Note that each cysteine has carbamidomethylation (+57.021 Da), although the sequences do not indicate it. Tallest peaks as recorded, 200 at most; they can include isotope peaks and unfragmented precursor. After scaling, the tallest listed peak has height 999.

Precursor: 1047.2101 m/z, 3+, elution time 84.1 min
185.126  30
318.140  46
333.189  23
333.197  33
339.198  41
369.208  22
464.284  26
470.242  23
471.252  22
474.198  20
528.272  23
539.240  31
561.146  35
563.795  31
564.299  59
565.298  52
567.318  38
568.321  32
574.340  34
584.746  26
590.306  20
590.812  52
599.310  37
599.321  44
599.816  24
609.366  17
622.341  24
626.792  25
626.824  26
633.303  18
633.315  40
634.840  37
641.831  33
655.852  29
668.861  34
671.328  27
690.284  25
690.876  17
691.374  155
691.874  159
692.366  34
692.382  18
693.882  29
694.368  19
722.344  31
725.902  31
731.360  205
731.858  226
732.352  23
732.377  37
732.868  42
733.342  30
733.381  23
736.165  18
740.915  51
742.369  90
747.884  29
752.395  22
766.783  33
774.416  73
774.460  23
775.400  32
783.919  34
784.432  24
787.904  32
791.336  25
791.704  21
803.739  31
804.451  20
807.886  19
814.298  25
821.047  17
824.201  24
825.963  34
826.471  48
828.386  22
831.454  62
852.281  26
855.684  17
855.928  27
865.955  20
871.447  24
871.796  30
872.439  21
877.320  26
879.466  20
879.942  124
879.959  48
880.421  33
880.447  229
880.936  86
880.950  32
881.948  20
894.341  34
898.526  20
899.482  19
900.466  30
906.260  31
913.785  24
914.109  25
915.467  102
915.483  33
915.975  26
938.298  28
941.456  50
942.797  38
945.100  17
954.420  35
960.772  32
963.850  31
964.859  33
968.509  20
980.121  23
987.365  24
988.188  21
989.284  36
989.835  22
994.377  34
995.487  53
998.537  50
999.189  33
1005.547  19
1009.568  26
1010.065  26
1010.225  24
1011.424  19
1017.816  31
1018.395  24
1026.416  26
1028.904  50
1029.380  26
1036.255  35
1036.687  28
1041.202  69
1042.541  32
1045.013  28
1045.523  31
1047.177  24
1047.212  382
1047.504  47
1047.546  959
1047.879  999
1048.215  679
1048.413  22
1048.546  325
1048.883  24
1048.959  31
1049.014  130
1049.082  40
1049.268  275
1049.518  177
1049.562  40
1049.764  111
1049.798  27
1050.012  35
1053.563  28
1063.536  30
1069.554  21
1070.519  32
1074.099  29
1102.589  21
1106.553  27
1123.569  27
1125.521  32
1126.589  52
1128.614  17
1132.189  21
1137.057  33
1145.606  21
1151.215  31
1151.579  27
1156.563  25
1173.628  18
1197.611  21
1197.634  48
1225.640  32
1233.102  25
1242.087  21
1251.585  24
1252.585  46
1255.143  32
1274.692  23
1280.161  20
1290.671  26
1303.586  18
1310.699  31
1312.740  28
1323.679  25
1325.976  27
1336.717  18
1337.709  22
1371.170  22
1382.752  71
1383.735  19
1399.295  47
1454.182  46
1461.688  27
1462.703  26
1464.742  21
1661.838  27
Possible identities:
1. FTSILQHAVEALAPSLPLQEDFVYHWK - good
Mods: none; Calculated monoisotopic mass: 3138.6179 Da; Precursor mass error: -3.0 ppm; Share of listed intensity explained: 50%; Bonds covered: 14 of 26; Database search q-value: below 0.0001; From protein: FHF complex subunit HOOK interacting protein 2A (FHIP2A, Q5W0V3); Taxon: Homo sapiens; Order not shown by the fragments: F1-Q6, H7-E10, P17-L18, Q19-D21, W26-K27
Labelled peaks: 1047.879 precursor+++ 2nd isotope, 1047.546 precursor+++ isotope, 1048.215 precursor+++ 3rd isotope, 1047.212 precursor+++, 880.447 y14++ isotope, 731.858 y11++ isotope, 731.360 y11++, 691.874 b13++ isotope, 691.374 b13++, 879.942 y14++, 915.467 y15++, 774.416 b15-H2O++, 1041.202 precursor-H2O+++, 831.454 b16-NH3++, 590.812 b11-NH3++, 1126.589 b10, 998.537 y17-H2O++, 879.959 b17-NH3++, 1197.634 b11, 318.140 b3-H2O, 599.321 b11++, 633.315 y4, 732.377 y5, 333.197 y2, 880.950 y14++ 2nd isotope, 787.904 y12++, 1225.640 y21++, 722.344 y11-H2O++, 1310.699 b12, 563.795 b10++, 1063.536 y18-NH3++, 655.852 b12++, 1661.838 y13, 1461.688 y11, 1462.703 y11 isotope, 915.975 y15++ isotope, 871.447 y14-NH3++, 1251.585 y9, 733.381 y5 isotope, 470.242 y3, 1337.709 y23-NH3++, 879.466 y6, 590.306 b11-H2O++, 692.382 b13++ 2nd isotope

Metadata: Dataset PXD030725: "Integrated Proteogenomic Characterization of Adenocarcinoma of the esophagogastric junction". Sample from Homo sapiens. Conditions of this sample: material: esophagogastric junction tissue. Proteolysis: trypsin. Instrument used: autoflex.